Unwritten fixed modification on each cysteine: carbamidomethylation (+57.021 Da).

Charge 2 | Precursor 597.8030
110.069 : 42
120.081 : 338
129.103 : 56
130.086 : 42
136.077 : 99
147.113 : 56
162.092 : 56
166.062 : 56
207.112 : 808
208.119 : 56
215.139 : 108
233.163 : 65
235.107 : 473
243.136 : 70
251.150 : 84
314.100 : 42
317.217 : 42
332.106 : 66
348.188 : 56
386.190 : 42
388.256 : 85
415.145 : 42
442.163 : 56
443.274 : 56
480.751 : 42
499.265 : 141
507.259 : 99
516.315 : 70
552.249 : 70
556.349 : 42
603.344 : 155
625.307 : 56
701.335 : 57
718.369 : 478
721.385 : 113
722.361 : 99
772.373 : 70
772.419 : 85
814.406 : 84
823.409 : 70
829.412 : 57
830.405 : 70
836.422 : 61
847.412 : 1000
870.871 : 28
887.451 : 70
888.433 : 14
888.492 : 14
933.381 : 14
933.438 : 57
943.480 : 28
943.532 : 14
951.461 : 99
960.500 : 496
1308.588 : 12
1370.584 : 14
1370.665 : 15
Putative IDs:
- SFIEDSQAGIK (prob. 99%)
Mods: none
Theoretical neutral mass: 1193.5928 Da
Error: -1.1 ppm
Explained intensity: 66%
Cleavages seen: 8 of 10
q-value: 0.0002
Protein: Protein BTR1 (LOC101501591, A0A1S2XXP5)
Location: 148-158
Precursor neutral mass: 1193.591 Da
Stretches of unproven order: S1-F2, G9-I10
Marked peaks: 120.08 is imm. F; 129.10 is y_1-H2O; 130.09 is y_1-NH3; 147.11 is y_1; 207.11 is a_2; 235.11 is b_2; 314.10 is internal EDS-H2O; 317.22 is y_3; 332.11 is internal EDS; 348.19 is b_3; 388.26 is y_4; 480.75 is y_9^2; 516.32 is y_5; 603.34 is y_6; 701.34 is y_7-NH3; 718.37 is y_7; 829.41 is y_8-H2O; 847.41 is y_8; 943.48 is y_9-NH3; 960.50 is y_9

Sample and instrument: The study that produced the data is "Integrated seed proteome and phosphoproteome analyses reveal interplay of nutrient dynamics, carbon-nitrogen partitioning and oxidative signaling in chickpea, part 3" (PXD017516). In terms of species, the sample is from Cicer arietinum. Experimental condition: material: seed; extract: TiO2 phosphopeptide enrichment. Protein cleavage by trypsin. Spectra from TripleTOF 6600.